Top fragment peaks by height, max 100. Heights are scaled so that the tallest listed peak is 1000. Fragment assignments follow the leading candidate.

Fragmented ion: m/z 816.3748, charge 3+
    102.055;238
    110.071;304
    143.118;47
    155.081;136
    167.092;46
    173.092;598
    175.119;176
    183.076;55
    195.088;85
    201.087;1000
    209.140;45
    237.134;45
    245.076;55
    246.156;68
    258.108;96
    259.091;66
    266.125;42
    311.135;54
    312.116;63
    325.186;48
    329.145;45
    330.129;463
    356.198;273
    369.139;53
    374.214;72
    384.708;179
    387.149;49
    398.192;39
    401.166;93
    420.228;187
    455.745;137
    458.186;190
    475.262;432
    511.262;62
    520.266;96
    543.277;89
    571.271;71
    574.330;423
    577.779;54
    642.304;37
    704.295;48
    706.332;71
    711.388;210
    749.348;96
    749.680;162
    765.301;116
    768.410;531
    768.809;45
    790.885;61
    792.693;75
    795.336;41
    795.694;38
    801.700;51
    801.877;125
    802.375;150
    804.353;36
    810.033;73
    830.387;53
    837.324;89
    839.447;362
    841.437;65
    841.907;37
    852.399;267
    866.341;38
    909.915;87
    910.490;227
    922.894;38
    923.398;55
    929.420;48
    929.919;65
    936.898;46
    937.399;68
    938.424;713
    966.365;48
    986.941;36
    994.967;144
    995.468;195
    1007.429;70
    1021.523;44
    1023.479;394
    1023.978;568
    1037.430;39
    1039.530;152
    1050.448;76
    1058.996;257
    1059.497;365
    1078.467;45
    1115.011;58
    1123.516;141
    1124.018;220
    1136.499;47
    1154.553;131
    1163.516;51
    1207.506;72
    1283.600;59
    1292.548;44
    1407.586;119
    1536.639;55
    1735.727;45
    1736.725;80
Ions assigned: y(1) (175.12); y(2) (246.16); y(3) (374.21); y(4) (475.26); y(5) (574.33); y(6) (711.39); y(6) 2+ (356.20); y(7) (768.41); y(7) 2+ (384.71); y(8) (839.45); y(8) 2+ (420.23); y(9) (910.49); y(9) 2+ (455.75); y(15) 2+ (802.38); y(19) 2+ (995.47); y(20) 2+ (1023.98); y(21) 2+ (1059.50); y(22) 2+ (1124.02); y(22) 3+ (749.68); y(23) 3+ (792.69); b(2) (201.09); b(3) (330.13); b(4) (401.17); b(5) (458.19); b(6) (571.27); b(18) (1736.73); b(19) 2+ (937.40); b(20) 2+ (986.94); y(10)-NH3 (1021.52); y(10)-NH3 2+ (511.26); y(18)-H2O 2+ (929.92); y(22)-H2O 2+ (1115.01); b(2)-H2O (183.08); b(3)-H2O (312.12); a(2) (173.09); a(6) (543.28); int GH-CO (167.09); int GH (195.09); int HV-CO (209.14); int HV (237.13); int EAG (258.11); int EE (259.09); int AGH (266.13); int EEAG (387.15); imm E (102.06); imm H (110.07)
Best match: AEEAGIGDTPNQE[-18.0106]DQAAGHVTQAR - tentative; or AEEAGIGDTPNQED[-18.0106]QAAGHVTQAR - tentative
The peaks do not settle the modification site.
Observed mass: 2446.103 Da

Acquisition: Protein digestion was performed with trypsin. The experiment used Q Exactive as its mass spectrometer.